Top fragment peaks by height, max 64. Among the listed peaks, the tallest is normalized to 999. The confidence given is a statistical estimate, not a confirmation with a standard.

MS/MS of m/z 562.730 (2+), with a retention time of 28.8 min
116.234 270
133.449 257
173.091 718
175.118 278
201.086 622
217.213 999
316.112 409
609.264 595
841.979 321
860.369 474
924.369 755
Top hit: AEDAEEAM[Oxidation]SR
Assignment confidence: fairly confident, 90%
PTMs: oxidation on M8
Explained intensity: 68%
Cleavages seen: 4 of 9
Source protein: Testicular spindle-associated protein SHCBP1L (Shcbp1l, Q3TTP0)
Organism: Mus musculus
Precursor neutral mass: 1123.445 Da
Order not fixed by the main ion series: A1-E2, A4-E5, E6-S9
Peak assignments: 173.09 [a2], 175.12 [y1], 201.09 [b2], 316.11 [b3], 609.26 [y5], 860.37 [y8-CH4SO], 924.37 [y8]

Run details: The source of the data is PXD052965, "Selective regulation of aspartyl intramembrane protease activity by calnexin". The material is from Mus musculus. The study characterises the in vivo interactome of the testis-specific intramembrane protease SPPL2c. SPPL2c complexes were immunoprecipitated with anti-SPPL2c beads from testis lysates of wild type and SPPL2c-deficient mice and analysed by label-free LC-MS/MS to find co-purified partners. Sample details: material: testis; treatment: immunoprecipitation with anti-SPPL2c beads; extract: 0.5% DDM lysate, on-bead tryptic digest. Proteins were proteolysed with trypsin. The data come from Q Exactive HF.